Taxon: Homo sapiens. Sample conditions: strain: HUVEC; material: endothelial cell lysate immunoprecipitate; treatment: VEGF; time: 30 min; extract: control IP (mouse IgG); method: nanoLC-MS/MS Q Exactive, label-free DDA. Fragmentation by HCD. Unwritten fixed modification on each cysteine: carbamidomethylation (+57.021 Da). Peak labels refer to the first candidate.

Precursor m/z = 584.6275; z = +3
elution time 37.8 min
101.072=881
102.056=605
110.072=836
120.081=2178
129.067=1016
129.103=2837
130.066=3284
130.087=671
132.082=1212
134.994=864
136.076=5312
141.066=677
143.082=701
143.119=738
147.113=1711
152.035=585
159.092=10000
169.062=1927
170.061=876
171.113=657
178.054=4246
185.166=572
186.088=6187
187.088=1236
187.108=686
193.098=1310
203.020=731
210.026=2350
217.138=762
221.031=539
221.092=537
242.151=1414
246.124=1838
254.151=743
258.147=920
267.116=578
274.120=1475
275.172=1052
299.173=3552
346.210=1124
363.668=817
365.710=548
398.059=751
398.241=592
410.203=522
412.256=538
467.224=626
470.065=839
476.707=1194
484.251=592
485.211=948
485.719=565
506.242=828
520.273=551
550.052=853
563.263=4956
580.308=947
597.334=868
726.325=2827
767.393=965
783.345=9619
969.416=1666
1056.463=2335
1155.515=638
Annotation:
  147.113 y1 +K
  275.172 y2 +Q
  346.210 y3 +A
  506.242 y4 +C
  563.263 y5 +G
  726.325 y6 +Y
  363.668 y6^2
  783.345 y7 +G
  969.416 y8 +W
  485.211 y8^2
  1056.463 y9 +S
  1155.515 y10 +V
  186.088 b2 +GQ
  299.173 b3 +L
  484.251 b5 +QG
  597.334 b6 +I
  129.103 y1-H2O
  130.087 y1-NH3
  258.147 y2-NH3
  476.707 y8-NH3^2
  169.062 b2-NH3
  410.203 b4-NH3
  467.224 b5-NH3
  580.308 b6-NH3
  143.119 internal-GI-CO
  171.113 internal-GI
  187.108 internal-VS
  193.098 internal-GY-CO
  221.092 internal-GY
  242.151 internal-QL
  246.124 internal-SW-CO
  274.120 internal-SW
  398.241 internal-QGIV
  412.256 internal-LQGI
  101.072 Q immonium
  136.076 Y immonium
  159.092 W immonium
Candidate peptides:
1) GQLQGIVSWGYGCAQK - very high, 99%
PTMs: only the fixed ones
Formula: C77H118N22O23S
Monoisotopic mass: 1750.8461 Da
From protein: Putative trypsin-6 (PRSS3P2, Q8NHM4)
Protein's organism: Homo sapiens
Measured neutral mass: 1750.861 Da